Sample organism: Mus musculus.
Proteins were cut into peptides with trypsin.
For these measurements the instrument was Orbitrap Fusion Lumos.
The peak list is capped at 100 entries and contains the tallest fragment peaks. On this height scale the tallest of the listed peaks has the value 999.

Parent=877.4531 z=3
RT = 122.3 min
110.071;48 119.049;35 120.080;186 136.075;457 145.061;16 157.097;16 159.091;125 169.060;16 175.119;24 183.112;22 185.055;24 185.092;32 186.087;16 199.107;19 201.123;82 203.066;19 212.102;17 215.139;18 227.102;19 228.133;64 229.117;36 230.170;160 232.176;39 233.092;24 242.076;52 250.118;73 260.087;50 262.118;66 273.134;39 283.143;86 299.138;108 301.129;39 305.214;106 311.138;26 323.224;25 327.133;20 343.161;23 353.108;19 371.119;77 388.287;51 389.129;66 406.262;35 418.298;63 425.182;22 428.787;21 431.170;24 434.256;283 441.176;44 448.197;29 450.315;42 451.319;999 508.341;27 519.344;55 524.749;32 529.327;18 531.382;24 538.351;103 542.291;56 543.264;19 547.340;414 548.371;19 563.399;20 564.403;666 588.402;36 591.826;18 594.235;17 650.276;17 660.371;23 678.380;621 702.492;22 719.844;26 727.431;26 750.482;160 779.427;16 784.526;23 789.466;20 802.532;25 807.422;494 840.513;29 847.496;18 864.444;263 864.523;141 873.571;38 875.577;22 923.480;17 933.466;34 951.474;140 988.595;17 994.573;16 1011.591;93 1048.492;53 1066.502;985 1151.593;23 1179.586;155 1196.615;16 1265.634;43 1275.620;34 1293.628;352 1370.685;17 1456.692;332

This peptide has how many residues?
It contains 16 residues.

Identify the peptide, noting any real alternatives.
[TMTpro]-ELMEGSDLNYYFNWIK[TMTpro] (high)

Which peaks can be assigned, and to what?
mz,ion
451.319,y1
564.403,y2
750.482,y3
864.523,y4
1011.591,y5
434.256,b1
547.340,b2
678.380,b3
807.422,b4
864.444,b5
951.474,b6
1066.502,b7
1179.586,b8
1293.628,b9
1456.692,b10
847.496,y4-NH3
994.573,y5-NH3
529.327,b2-H2O
660.371,b3-H2O
933.466,b6-H2O
1048.492,b7-H2O
1275.620,b9-H2O
406.262,a1
519.344,a2
779.427,a4
923.480,a6
1151.593,a8
1265.634,a9
145.061,int GS
185.055,int SD-H2O
201.123,int DL-CO
203.066,int SD
228.133,int LN
229.117,int DL
242.076,int GSD-H2O
260.087,int GSD
262.118,int FN
273.134,int NW-CO
283.143,int YF-CO
299.138,int YY-CO
301.129,int NW
311.138,int YF
327.133,int YY
343.161,int DLN
389.129,int EGSD
425.182,int YFN
441.176,int NYY
448.197,int FNW
120.080,imm. F
136.075,imm. Y
159.091,imm. W
305.214,cleaved tag